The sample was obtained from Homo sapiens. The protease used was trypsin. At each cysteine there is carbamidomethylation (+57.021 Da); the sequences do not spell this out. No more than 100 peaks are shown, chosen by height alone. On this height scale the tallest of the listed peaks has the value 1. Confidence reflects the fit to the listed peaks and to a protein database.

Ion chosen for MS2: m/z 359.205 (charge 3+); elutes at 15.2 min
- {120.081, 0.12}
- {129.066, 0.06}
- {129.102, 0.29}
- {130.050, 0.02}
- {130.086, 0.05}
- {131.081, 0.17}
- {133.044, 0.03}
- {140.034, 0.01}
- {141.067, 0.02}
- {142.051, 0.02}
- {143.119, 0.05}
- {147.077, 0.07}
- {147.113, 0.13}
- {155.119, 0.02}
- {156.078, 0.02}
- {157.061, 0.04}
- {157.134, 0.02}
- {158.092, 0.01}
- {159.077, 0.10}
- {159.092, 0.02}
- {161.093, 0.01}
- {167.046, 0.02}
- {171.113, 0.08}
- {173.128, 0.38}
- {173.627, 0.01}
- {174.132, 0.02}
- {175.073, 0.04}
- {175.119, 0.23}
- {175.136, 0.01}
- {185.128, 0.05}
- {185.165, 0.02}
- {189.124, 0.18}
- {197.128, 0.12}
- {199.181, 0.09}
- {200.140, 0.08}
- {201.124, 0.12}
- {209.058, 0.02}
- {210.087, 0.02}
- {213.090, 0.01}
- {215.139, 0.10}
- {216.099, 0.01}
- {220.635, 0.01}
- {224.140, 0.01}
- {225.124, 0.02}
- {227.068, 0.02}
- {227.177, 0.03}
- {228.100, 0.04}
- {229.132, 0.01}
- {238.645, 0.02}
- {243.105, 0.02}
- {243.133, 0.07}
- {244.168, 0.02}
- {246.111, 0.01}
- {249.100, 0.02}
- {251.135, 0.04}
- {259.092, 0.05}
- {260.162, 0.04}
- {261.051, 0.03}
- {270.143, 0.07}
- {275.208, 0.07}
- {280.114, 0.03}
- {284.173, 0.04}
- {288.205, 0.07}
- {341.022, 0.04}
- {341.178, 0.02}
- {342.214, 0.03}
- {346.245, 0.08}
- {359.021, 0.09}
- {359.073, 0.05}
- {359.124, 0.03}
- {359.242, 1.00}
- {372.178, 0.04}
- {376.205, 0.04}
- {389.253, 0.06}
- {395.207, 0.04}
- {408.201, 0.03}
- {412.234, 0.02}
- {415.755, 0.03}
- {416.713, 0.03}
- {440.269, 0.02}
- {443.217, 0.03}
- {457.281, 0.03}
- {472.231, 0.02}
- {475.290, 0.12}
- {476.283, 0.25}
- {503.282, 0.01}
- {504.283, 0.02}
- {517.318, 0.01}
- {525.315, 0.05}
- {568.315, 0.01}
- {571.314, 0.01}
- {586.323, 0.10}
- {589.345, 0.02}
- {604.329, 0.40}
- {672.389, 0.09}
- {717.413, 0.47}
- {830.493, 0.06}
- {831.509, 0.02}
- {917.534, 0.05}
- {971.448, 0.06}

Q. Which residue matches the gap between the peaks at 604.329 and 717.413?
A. A residue mass of 113.084, that of leucine or isoleucine (L/I), matches the observed gap of 113.084.

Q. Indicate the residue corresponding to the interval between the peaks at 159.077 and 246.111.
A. Taking the difference yields 87.034, in agreement with serine (S), residue mass 87.032.

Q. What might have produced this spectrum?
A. ASSLIEEAKK
ID confidence: 0.99

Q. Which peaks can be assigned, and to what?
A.
147.113: y1
275.208: y2
346.245: y3
173.627: y3++
475.290: y4
604.329: y5
717.413: y6
830.493: y7
415.755: y7++
917.534: y8
159.077: b2
246.111: b3
129.102: y1-H2O
130.086: y1-NH3
457.281: y4-H2O
586.323: y5-H2O
141.067: b2-H2O
228.100: b3-H2O
341.178: b4-H2O
131.081: a2
372.178: int IEE
443.217: int IEEA

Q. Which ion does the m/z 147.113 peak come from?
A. The signal at m/z 147.113 is annotated y1: the last residue (K), charge 1+.

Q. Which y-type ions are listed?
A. y1, y2, y3, y4, y5, y6, y7 and y8.

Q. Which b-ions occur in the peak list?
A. b2 and b3.

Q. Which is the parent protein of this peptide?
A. Talin-1 (TLN1, Q9Y490), residues 1162 to 1171.